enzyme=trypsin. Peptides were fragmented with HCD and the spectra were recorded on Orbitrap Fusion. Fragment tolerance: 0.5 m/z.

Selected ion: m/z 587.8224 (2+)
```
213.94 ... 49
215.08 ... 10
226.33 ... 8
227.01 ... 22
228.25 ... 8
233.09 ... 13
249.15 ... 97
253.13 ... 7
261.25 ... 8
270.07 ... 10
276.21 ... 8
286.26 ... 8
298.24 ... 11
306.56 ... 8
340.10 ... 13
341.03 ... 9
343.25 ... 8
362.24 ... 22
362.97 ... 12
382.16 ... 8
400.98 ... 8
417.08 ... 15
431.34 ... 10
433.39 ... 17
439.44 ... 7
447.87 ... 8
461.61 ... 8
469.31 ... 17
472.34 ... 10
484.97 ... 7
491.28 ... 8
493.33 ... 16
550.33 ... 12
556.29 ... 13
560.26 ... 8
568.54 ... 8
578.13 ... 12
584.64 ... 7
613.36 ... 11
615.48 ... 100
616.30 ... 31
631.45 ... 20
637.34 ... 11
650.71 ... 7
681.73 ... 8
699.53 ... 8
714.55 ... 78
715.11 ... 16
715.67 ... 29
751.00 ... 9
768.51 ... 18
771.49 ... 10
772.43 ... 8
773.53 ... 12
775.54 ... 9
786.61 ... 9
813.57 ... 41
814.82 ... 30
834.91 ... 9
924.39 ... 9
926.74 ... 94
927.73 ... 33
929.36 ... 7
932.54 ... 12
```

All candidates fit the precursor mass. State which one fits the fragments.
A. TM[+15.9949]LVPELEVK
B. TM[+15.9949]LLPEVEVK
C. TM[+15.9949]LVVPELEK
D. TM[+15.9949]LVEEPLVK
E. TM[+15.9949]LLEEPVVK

C

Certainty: 0.99
Peak assignments: y2 at 276.21; y5 at 615.48; y6 at 714.55; y7 at 813.57; y8 at 926.74; b2 at 249.15; b3 at 362.24; b7 at 786.61; b7-H2O at 768.51; a4 at 433.39; y5 isotope at 616.30; y8 isotope at 927.73